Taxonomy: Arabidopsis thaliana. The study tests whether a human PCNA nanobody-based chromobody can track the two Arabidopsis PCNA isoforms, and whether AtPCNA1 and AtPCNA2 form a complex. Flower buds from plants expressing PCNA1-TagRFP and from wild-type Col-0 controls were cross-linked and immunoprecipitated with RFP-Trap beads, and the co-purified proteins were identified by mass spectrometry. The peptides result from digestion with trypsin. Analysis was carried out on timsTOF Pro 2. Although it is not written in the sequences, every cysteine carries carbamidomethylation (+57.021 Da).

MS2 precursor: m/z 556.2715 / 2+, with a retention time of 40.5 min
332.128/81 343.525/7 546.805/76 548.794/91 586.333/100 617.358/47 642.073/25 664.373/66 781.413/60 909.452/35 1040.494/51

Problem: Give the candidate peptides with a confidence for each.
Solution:
1. AMEYLDEIK | very strong, 99%

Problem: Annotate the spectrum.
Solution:
y5	617.358
y7 +EY	909.452
y8 +M	1040.494
b3 +AME	332.128

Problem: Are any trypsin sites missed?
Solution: There are none.